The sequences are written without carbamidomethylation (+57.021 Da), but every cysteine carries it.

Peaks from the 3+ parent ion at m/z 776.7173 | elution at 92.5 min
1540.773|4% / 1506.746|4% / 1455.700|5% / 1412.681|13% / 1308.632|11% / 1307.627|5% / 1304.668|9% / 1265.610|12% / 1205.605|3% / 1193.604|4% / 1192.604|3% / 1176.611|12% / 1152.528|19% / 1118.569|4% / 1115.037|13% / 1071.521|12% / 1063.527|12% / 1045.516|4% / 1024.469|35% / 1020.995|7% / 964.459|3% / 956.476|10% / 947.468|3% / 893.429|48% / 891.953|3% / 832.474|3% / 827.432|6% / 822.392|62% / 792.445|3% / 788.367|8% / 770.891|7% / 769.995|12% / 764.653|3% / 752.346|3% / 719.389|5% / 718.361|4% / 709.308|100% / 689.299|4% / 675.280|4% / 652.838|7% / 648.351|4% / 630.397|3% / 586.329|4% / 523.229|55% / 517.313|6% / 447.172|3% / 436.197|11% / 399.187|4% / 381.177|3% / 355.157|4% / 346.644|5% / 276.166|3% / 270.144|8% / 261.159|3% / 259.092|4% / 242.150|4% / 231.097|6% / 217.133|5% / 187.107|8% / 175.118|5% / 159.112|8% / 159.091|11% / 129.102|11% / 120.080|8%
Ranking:
#1 VSTEEELKFLQMALWSCTR, 99%
Elemental formula: C102H162N26O32S2; Precursor mass error: +0.5 ppm; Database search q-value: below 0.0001; Precursor neutral mass: 2327.130 Da; Stretches of unproven order: none
Peak identities: 120.08 = immonium F; 159.09 = immonium W; 159.11 = a2; 175.12 = y1; 187.11 = b2; 231.10 = int(TE); 242.15 = int(LQ); 259.09 = int(EE); 261.16 = int(FL); 270.14 = b3-H2O; 276.17 = y2; 346.64 = y5-NH3^2+; 355.16 = y5^2+; 399.19 = b4-H2O; 436.20 = y3; 447.17 = int(STEE); 517.31 = int(KFLQ); 523.23 = y4; 652.84 = b11^2+; 675.28 = b6; 709.31 = y5; 718.36 = b12^2+; 770.89 = y12^2+; 788.37 = b7; 822.39 = y6; 827.43 = y13^2+; 891.95 = y14^2+; 893.43 = y7; 947.47 = y15-H2O^2+; 956.48 = y15^2+; 1021.00 = y16^2+; 1024.47 = y8; 1045.52 = b9-H2O; 1063.53 = b9; 1071.52 = y17^2+; 1115.04 = y18^2+; 1152.53 = y9; 1176.61 = b10; 1265.61 = y10; 1304.67 = b11; 1412.68 = y11; 1506.75 = b13; 1540.77 = y12

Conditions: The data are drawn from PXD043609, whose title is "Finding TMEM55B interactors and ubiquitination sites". Source organism: Homo sapiens. Conditions of this sample: strain: U2OS; material: cells; genotype: overexpression of TMEM55B-GFP; extract: GFP immunoprecipitation, gel bands. The protease used was trypsin. Mass spectrometer: Orbitrap Fusion Lumos. Fragmentation method: HCD.